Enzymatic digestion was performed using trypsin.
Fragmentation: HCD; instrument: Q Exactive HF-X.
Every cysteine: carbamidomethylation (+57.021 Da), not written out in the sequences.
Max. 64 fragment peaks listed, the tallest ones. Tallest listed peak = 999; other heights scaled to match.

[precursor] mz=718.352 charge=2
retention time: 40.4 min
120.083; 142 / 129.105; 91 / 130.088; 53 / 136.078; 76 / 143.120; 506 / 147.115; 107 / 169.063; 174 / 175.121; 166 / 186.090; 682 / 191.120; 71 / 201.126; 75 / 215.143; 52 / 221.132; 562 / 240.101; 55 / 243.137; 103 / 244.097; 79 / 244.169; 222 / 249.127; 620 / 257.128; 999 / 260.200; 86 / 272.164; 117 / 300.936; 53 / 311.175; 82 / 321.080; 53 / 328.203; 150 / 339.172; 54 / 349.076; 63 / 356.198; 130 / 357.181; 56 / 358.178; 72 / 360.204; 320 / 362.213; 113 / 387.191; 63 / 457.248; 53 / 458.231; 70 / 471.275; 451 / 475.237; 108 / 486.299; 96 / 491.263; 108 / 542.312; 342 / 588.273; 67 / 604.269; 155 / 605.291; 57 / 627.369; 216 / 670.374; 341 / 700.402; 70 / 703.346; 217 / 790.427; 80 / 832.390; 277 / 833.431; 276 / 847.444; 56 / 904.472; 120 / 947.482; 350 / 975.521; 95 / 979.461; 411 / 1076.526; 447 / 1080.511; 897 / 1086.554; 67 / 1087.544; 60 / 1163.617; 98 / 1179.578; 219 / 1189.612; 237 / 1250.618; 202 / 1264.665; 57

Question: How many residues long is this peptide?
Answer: A total of 13 residues.

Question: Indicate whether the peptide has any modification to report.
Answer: None to report.

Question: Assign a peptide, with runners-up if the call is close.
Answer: GQAVTFEVEDGQR
Conf.: secure, 99%

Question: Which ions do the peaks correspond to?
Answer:
| m/z | ion |
|---|---|
| 257.128 | b3 |
| 1080.511 | y9 |
| 186.090 | b2 |
| 249.127 | TF internal |
| 221.132 | TF-CO internal |
| 979.461 | y8 |
| 360.204 | y3 |
| 832.390 | y7 |
| 1179.578 | y10 |
| 703.346 | y6 |
| 1250.618 | y11 |
| 169.063 | b2-NH3 |
| 175.121 | y1 |
| 328.203 | a4 |
| 120.083 | imm F |
| 356.198 | b4 |
| 272.164 | AVT internal |
| 475.237 | y4 |
| 201.126 | VT internal |
| 240.101 | b3-NH3 |
| 339.172 | b4-NH3 |
| 457.248 | b5 |

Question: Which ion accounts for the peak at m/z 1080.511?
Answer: m/z 1080.511 represents y9, namely the last 9 residues (TFEVEDGQR), charge 1+.

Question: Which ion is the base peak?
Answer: The peak at m/z 257.128 is the ion b3, which here means the first 3 residues (GQA), charge 1+.

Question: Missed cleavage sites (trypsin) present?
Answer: Count: 0.